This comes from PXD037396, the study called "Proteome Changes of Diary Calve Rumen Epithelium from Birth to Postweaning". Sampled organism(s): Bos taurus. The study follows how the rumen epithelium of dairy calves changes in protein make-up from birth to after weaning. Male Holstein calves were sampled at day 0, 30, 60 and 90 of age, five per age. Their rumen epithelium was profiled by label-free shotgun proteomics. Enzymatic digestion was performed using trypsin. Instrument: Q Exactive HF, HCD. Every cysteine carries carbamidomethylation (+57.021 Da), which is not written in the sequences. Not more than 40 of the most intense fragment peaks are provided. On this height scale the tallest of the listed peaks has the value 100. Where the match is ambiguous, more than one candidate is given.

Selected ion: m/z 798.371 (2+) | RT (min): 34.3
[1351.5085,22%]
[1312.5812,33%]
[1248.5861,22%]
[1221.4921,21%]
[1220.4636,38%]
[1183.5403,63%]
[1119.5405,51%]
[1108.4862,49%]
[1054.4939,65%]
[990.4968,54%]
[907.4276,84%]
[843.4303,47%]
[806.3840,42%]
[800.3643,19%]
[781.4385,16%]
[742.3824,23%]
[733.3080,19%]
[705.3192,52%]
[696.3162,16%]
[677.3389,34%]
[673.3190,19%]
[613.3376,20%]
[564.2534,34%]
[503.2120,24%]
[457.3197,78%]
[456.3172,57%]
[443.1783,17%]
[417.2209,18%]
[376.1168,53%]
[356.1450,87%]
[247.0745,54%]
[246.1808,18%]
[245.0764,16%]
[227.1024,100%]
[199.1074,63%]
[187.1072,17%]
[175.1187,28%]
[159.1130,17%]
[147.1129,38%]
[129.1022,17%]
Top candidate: VSPEEFTEIM[Oxidation]NQR
Probability: 0.99
Alternatives: nothing close
PTMs: oxidation on M10 | Monoisotopic mass: 1594.7297 Da | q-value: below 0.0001 | Protein match: Hydroxymethylglutaryl-CoA synthase, mitochondrial (HMGCS2, Q2KIE6) | Organism: Bos taurus | Stretches of unproven order: V1-S2, N11-Q12
Peak identities: int PEE 356.1450 | y7 907.4276 | y8 1054.4939 | y9 1183.5403 | y8-CH4SO 990.4968 | y11^2+ 705.3192 | y9-CH4SO 1119.5405 | y7-CH4SO 843.4303 | y6 806.3840 | y5 677.3389 | y4 564.2534 | y10 1312.5812 | y1 175.1187 | int PEEF 503.2120 | y6-CH4SO 742.3824 | y10-CH4SO 1248.5861 | y5-CH4SO 613.3376 | y11-CH4SO^2+ 673.3190 | y3 417.2209 | int SPEE 443.1783 | b2 187.1072 | a2 159.1130 | y11-H2O^2+ 696.3162